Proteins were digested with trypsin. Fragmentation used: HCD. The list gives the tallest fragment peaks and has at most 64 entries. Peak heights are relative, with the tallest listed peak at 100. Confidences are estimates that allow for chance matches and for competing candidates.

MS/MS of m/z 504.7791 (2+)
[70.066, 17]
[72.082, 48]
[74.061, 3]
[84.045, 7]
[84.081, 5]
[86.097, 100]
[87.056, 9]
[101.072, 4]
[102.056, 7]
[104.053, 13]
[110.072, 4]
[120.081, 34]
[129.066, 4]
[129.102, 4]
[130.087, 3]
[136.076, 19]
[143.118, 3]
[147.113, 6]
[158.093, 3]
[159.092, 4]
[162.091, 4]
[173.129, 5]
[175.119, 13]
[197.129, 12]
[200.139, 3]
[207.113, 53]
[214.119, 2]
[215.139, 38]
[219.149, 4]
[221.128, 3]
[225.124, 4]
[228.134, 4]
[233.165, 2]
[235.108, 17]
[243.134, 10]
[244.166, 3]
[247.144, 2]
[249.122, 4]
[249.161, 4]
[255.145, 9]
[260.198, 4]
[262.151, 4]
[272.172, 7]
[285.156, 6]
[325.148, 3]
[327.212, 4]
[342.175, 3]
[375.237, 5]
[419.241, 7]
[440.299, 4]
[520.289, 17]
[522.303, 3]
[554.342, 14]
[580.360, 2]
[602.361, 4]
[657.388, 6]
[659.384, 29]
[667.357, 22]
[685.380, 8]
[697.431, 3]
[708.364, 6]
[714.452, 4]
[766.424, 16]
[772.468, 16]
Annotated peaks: 175.119 -> y1 +R; 272.172 -> y2 +P; 419.241 -> y3 +F; 520.289 -> y4 +T; 667.357 -> y5 +F; 766.424 -> y6 +V; 243.134 -> b2 +EI; 158.093 -> y1-NH3; 255.145 -> y2-NH3; 225.124 -> b2-H2O; 102.056 -> a1; 215.139 -> a2; 219.149 -> internal-VF-CO; 221.128 -> internal-FT-CO; 247.144 -> internal-VF; 249.122 -> internal-FT; 70.066 -> imm. P; 72.082 -> imm. V; 74.061 -> imm. T; 84.045 -> imm. E-H2O; 86.097 -> imm. L/I; 120.081 -> imm. F
Suggested sequence: EIVFTFPR, probability 99%
Modified residues: none
Formula: C49H73N11O12
Theoretical neutral mass: 1007.5440 Da
Precursor error: -0.4 ppm
Matched intensity: 55%
Backbone bonds with an ion: 6 of 7
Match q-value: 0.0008
Order not fixed by the main ion series: E1-I2
Looks chimeric with: SFIGNLISR (2+, m/z 503.79): 235.108 -> b2; 262.151 -> y2; 375.237 -> y3; 602.361 -> y5; 659.384 -> y6; 772.468 -> y7